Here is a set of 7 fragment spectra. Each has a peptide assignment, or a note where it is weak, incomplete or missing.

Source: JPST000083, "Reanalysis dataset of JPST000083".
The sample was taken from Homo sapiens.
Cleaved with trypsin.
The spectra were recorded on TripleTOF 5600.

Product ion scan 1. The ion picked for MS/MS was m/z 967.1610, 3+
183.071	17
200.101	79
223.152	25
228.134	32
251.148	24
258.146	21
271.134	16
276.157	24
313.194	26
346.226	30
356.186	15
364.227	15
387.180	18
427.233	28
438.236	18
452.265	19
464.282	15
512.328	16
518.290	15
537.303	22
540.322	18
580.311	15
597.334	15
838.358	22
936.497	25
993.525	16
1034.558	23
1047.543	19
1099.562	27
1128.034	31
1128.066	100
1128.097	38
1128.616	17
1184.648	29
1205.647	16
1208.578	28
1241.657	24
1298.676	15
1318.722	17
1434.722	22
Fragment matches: no ion series assigned
Rank 1: unknown

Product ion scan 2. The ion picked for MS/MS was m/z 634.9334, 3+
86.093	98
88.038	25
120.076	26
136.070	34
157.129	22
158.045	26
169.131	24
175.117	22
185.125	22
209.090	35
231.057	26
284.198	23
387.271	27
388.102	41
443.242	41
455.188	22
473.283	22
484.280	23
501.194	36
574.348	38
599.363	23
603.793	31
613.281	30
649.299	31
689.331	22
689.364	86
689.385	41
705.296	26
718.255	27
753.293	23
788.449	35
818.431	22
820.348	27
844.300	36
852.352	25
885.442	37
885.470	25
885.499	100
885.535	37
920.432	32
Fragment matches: no ion series assigned
Rank 1: unidentified

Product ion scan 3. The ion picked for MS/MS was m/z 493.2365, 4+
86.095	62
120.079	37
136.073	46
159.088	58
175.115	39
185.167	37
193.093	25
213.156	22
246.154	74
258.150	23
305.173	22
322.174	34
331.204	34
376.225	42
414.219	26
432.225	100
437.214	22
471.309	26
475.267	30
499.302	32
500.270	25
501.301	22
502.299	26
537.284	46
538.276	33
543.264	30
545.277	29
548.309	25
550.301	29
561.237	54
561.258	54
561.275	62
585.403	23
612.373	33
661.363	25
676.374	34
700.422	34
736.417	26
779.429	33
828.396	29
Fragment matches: no ion series assigned
Rank 1: no peptide assigned

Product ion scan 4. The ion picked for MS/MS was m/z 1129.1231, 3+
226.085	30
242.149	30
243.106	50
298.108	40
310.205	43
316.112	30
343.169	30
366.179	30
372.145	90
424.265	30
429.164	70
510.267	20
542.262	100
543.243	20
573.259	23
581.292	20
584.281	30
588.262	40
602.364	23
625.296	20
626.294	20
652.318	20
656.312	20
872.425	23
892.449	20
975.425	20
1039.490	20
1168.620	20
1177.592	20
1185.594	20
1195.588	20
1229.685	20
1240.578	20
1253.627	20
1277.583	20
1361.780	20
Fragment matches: no ion series assigned
Rank 1: unknown

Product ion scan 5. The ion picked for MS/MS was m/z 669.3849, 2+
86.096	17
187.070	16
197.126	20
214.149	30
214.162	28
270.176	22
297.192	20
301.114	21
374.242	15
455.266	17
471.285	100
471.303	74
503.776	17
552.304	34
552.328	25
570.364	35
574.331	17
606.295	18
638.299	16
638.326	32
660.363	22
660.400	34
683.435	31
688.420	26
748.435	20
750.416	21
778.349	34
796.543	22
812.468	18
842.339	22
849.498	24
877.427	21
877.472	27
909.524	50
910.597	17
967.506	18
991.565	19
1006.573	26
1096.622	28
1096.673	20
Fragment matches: y4 (374.242) | y5 +P (471.285) | y6 +V (570.364) | y7 +I (683.435) | y8 +L (796.543) | y11 +GEN (1096.622) | b6-NH3 (638.326) | b7-H2O (750.416) | b8-H2O (849.498) | prec-H2O^2+ (660.400) | GEN internal (301.114) | imm L/I (86.096)
Rank 1: QIGENLIVPGGIK
Certainty: favoured, 65%
Other candidates: anything else [outside chance, 35%]

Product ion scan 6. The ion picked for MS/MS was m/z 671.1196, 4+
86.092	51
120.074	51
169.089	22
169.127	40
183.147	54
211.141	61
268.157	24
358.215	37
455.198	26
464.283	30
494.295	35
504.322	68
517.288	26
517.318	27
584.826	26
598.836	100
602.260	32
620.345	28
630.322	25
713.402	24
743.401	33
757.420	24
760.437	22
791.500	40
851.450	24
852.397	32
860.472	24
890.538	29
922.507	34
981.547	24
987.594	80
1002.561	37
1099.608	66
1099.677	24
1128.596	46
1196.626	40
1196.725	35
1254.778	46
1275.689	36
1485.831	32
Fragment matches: y4 (504.322) | y8 (890.538) | y9 +P (987.594) | y9^2+ (494.295) | b5 (602.260) | b8-NH3 (852.397)
Rank 1: EWATNPGLFSQPVPAVPVSSIPLFK
Certainty: uncertain, 60%
Other candidates: PLFFDLALNHVAFPPLEDKLEQK [outside chance, 5%]; anything else [outside chance, 35%]

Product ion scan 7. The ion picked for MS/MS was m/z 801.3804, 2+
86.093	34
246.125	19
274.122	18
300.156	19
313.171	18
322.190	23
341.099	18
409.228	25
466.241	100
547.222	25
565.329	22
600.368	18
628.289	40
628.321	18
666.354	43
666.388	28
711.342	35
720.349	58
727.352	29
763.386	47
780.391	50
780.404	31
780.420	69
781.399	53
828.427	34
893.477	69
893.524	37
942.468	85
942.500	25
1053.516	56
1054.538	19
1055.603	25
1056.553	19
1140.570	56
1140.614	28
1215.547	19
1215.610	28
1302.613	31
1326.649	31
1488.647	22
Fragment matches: no ion series assigned
Rank 1: no peptide assigned